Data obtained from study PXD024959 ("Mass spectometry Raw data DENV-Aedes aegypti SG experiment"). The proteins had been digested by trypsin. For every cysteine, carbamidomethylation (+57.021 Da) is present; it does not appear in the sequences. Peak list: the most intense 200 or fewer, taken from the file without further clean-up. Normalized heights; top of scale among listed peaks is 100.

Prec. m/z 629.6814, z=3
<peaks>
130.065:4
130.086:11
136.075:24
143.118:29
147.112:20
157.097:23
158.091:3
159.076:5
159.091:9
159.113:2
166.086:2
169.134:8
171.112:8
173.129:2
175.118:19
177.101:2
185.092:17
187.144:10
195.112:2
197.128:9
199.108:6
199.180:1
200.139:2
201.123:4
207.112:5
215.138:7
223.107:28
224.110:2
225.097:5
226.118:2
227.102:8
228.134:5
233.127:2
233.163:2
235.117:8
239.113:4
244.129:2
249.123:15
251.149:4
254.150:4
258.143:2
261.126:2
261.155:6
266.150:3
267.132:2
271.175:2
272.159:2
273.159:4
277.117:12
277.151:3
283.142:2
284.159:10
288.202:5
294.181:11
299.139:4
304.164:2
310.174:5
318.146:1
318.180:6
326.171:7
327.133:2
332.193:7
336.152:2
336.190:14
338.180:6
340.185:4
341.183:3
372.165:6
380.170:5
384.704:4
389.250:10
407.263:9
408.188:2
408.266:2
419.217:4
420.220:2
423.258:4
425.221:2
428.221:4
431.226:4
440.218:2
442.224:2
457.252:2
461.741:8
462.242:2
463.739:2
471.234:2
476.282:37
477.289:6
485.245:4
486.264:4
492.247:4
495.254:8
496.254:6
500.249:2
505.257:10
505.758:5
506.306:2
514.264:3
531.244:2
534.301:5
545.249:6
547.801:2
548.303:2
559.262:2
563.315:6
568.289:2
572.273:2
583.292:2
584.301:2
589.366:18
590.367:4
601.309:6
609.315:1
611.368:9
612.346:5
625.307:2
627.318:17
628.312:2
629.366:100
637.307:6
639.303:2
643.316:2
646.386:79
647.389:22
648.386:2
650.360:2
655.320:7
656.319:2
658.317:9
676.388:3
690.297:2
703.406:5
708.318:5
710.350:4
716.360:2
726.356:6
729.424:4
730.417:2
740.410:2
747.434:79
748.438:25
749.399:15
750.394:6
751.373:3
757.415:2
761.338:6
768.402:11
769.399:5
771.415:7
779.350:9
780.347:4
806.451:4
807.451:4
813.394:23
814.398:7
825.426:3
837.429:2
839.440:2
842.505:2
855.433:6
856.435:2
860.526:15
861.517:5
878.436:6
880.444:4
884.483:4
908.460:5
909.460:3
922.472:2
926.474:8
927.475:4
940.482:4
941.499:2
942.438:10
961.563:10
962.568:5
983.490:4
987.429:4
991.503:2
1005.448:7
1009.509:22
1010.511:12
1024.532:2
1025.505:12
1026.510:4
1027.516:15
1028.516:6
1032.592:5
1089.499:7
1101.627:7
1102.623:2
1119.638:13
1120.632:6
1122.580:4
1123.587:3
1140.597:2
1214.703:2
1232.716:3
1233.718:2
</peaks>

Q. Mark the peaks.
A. GL-CO internal (143.118); a2 (157.097); y1-NH3 (158.091); SA internal (159.076); PV-CO internal (169.134); GL internal (171.112); LS-CO internal (173.129); y1 (175.118); b2 (185.092); TL-CO internal (187.144); PV internal (197.128); LS internal (201.123); TL internal (215.138); SH internal (225.097); HL internal (251.149); LSA-H2O internal (254.150); GLS internal (258.143); b3-H2O (266.150); y2-NH3 (271.175); LSA internal (272.159); b3 (284.159); y2 (288.202); SHL internal (338.180); FSH internal (372.165); b7++ (384.704); y3 (389.250); b8-H2O++ (419.217); b8++ (428.221); b4 (431.226); b9++ (463.739); VFSH internal (471.234); y4 (476.282); y4 iso1 (477.289); b5-H2O (500.249); b10-H2O++ (505.257); b10-H2O++ iso1 (505.758); b10++ (514.264); PVFSH internal (568.289); y5 (589.366); y5 iso1 (590.367); b6-H2O (637.307); y6 (646.386); y6 iso1 (647.389); b6 (655.320); b6 iso1 (656.319); y13-H2O++ (676.388); y7-H2O (729.424); y7-NH3 (730.417); a7 (740.410); y7 (747.434); y7 iso1 (748.438); b7 (768.402); b7 iso1 (769.399); b8-H2O (837.429); y8-H2O (842.505); b8 (855.433); b8 iso1 (856.435); y8 (860.526); b9-H2O (908.460); b9-H2O iso1 (909.460); b9 (926.474); b9 iso1 (927.475); y9 (961.563); y9 iso1 (962.568); b10-H2O (1009.509); b10-H2O iso1 (1010.511); b10 (1027.516); b10 iso1 (1028.516); y10 (1032.592); y11-H2O (1101.627); y11-H2O iso1 (1102.623); y11 (1119.638); y11 iso1 (1120.632); b11-H2O (1122.580); b11-H2O iso1 (1123.587); b11 (1140.597); y12-H2O (1214.703); y12 (1232.716); y12 iso1 (1233.718)

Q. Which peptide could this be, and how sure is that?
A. SPVFSHLSATLTGLSTIR (confidence 0.99)

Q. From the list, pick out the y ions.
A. y1, y2, y3, y4, y5, y6, y7, y8, y9, y10, y11 and y12.

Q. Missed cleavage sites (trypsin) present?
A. The peptide contains none.

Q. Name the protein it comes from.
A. Uncharacterized protein (5567255, A0A6I8TBS3, Aedes aegypti), residues 1007 to 1024; number of other genes with the same peptide: 1.